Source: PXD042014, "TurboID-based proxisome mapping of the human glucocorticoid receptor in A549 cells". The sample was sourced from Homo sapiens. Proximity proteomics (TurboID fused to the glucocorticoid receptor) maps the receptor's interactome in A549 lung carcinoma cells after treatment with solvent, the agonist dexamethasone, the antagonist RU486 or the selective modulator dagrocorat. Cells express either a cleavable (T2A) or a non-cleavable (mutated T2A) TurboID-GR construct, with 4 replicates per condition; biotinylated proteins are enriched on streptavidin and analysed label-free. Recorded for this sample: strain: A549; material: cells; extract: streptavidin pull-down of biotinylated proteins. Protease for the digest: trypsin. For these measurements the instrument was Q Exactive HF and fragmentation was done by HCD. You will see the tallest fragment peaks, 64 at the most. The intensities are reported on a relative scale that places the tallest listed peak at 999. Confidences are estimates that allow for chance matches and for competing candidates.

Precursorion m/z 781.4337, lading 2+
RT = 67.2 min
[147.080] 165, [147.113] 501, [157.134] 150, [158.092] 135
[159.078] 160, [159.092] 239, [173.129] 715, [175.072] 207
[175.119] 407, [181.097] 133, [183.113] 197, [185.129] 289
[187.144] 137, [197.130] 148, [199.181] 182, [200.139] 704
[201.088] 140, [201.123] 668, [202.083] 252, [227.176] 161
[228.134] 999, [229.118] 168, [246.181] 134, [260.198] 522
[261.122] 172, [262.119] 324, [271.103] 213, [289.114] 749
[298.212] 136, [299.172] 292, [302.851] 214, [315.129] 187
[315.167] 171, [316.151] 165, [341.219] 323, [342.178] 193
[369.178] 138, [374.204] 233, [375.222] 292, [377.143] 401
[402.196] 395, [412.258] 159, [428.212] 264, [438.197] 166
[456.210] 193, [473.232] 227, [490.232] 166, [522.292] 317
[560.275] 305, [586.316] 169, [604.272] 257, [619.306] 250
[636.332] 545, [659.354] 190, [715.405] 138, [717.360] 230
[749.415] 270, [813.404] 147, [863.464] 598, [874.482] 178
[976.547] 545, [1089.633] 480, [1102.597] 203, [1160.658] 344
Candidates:
* SSNLALLNINFDIK (prob. 99%)
Modifications: none; Molecular formula: C70H116N18O22; Calculated mass: 1560.8512 Da; Precursor error: +1.1 ppm; Protein match: 52 kDa repressor of the inhibitor of the protein kinase (THAP12, O43422); Location: 717-730; Taxon: Homo sapiens; Measured neutral mass: 1560.853 Da; Order not fixed by the main ion series: none
Ion assignments: y1 = 147.113, b2 = 175.072, y2 = 260.198, a3 = 261.122, b3-H2O = 271.103, b3 = 289.114, int LAL = 298.212, int NLA = 299.172, int SNL = 315.167, int LLN = 341.219, int NIN = 342.178, a4 = 374.204, y3 = 375.222, int NFD = 377.143, b4 = 402.196, int NLAL = 412.258, b5-NH3 = 456.210, b5 = 473.232, int INFD = 490.232, y4 = 522.292, b6 = 586.316, y5-NH3 = 619.306, y5 = 636.332, y6 = 749.415, y7 = 863.464, y8 = 976.547, y9 = 1089.633, y10 = 1160.658